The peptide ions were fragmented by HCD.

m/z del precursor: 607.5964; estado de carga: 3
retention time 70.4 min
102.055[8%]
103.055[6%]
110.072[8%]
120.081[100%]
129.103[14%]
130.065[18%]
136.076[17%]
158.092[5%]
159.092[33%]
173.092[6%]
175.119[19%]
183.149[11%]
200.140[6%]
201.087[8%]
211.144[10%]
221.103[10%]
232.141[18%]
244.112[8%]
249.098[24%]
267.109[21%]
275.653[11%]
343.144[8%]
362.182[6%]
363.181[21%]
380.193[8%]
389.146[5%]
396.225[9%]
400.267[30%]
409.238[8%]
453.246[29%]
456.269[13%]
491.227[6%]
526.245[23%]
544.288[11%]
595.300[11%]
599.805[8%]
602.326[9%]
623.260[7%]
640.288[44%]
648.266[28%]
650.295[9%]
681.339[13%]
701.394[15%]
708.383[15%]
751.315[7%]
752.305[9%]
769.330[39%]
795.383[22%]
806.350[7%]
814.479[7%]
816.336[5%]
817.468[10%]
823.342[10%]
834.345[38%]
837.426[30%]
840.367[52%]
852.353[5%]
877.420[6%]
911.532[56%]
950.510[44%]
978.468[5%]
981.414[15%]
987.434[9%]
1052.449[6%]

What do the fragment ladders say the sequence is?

Taking the precursor at m/z 607.5964 with its charge of 3+, we get a neutral mass of 1819.767 Da.

y ladder (C-terminus first), start = water + proton (19.018):
y1 175.119: +156.101 = R
y2 232.141: +57.022 = G
y3 363.181: +131.040 = M
y4 526.245: +163.064 = Y
y5 640.288: +114.043 = N
y6 769.330: +129.042 = E
y7 840.367: +71.037 = A
y8 987.434: +147.067 = F
Gap from the last y ion to MH+: 833.34 = a gap, left open

Reading from the N-terminal end, the b series starts at a proton (1.007):
b2 200.140: +199.133 = a gap that fits A + K (order open)
b? 648.266: +448.126 = a gap, left open
b? 834.345: +186.079 = W
b? 981.414: +147.069 = F
b? 1052.449: +71.035 = A

The steps fix [199.133 Da][448.126 Da]WFAENYMGR, where a mass stands for residues that they leave open.

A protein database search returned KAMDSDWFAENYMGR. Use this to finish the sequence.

- KA: calculated 199.132, observed 199.133
- MDSD: calculated 448.126, observed 448.126
Total: 1819.766 Da calculated, 1819.767 Da from the precursor.

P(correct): 99%
Fragment assignments: 102.055 [E immonium], 120.081 [F immonium], 136.076 [Y immonium], 158.092 [y1-NH3], 159.092 [W immonium], 173.092 [internal AE-CO], 175.119 [y1], 200.140 [b2], 201.087 [internal AE], 232.141 [y2], 363.181 [y3], 389.146 [internal SDW], 526.245 [y4], 623.260 [y5-NH3], 640.288 [y5], 648.266 [b6], 751.315 [y6-H2O], 752.305 [y6-NH3], 769.330 [y6], 806.350 [a7], 816.336 [b7-H2O], 823.342 [y7-NH3], 834.345 [b7], 840.367 [y7], 981.414 [b8], 987.434 [y8], 1052.449 [b9]